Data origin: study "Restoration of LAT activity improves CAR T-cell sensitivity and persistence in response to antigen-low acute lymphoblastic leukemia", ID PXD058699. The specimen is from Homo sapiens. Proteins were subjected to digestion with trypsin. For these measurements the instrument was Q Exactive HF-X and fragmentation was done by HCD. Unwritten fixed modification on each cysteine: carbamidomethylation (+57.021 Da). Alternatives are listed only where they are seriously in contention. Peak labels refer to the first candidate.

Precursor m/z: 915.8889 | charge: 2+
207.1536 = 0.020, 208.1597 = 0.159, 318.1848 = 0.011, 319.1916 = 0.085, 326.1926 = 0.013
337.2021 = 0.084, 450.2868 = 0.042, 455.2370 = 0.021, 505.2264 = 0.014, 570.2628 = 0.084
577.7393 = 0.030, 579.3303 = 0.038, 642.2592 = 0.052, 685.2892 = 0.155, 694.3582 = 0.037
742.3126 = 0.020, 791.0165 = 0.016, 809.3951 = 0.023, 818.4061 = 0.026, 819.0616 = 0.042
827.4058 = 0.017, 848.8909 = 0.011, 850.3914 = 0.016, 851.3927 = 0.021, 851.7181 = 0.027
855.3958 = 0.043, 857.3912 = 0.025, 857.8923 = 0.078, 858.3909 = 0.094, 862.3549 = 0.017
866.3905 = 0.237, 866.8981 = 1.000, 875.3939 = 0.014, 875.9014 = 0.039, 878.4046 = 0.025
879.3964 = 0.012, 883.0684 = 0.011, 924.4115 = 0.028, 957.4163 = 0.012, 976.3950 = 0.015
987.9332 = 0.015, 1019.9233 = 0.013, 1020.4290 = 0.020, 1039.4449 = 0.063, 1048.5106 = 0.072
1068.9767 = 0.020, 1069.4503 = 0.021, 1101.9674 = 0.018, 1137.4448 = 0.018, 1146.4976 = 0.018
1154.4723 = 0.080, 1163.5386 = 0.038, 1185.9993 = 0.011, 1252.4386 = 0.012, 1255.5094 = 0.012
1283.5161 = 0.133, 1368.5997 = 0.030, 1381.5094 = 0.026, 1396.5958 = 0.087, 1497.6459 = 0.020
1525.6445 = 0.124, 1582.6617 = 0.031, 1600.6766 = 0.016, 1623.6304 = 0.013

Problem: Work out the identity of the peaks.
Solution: 208.1597 [y2 +GK(+4)], 337.2021 [y3 +E], 450.2868 [y4 +I], 579.3303 [y5 +E], 694.3582 [y6 +D], 1146.4976 [y10], 326.1926 [b2 +R(+6)Y], 455.2370 [b3 +E], 570.2628 [b4 +D], 685.2892 [b5 +D], 742.3126 [b6 +G], 855.3958 [b7 +I], 1252.4386 [b10 +S(ph)DD], 1623.6304 [b13 +EIE], 319.1916 [y3-18], 878.4046 [y8-98], 1048.5106 [y10-98], 1163.5386 [y11-98], 924.4115 [b8-98], 1039.4449 [b9-98], 1154.4723 [b10-98], 577.7393 [b10-98(2+)], 1283.5161 [b11-98], 642.2592 [b11-98(2+)], 1396.5958 [b12-98], 1525.6445 [b13-98], 1582.6617 [b14-98], 827.4058 [a7], 866.8981 [parent-98(2+)]

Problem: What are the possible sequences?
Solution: R(+6)YEDDGIS(ph)DDEIEGK(+4)
Confidence: high